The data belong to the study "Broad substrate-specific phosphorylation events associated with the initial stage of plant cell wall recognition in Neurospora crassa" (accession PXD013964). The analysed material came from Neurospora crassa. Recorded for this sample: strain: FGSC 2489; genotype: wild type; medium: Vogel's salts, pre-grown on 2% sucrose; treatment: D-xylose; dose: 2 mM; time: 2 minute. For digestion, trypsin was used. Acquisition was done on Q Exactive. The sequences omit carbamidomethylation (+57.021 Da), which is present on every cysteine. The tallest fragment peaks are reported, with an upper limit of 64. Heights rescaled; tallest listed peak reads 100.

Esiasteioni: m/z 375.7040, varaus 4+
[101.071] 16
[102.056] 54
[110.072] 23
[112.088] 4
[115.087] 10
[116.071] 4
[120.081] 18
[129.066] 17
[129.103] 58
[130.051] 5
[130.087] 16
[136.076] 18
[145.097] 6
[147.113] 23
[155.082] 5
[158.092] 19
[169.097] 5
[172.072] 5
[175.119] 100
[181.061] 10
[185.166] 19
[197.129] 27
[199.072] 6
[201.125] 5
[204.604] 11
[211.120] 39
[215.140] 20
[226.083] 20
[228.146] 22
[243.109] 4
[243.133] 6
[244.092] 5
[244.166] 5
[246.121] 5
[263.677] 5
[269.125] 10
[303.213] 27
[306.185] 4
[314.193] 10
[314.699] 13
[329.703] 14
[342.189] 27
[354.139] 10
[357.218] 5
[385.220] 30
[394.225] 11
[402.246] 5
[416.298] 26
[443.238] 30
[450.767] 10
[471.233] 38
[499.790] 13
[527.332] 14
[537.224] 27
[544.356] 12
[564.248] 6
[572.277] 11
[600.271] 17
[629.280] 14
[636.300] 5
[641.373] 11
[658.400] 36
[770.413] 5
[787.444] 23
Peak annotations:
175.12	y1
102.06	imm(E)
211.12	b2-NH3
471.23	b4
658.40	y5
385.22	y6-H2O^2
443.24	a4
303.21	y2
342.19	b3
416.30	y3
787.44	y6
228.15	b2
226.08	int(NE-H2O)
215.14	int(EI-CO)
158.09	y1-NH3
600.27	b5
101.07	imm(Q)
329.70	y5^2
527.33	y4-NH3
544.36	y4
641.37	y5-NH3
394.23	y6^2
572.28	a5
314.19	a3
450.77	y7^2
243.13	int(EI)
244.09	int(NE)
770.41	y6-NH3
112.09	imm(R-NH3)
243.11	int(NQ)
Proposed sequence: ARNEEIENQLKR
Confidence in the match: almost certain, 99%
Not ruled out: n/a
Backbone bonds with an ion: 10 of 11 | Protein: Guanine nucleotide-binding protein alpha-1 subunit (gna-1, Q05425) | Position in protein: 14-25 | Taxon: Neurospora crassa | Neutral mass: 1498.787 Da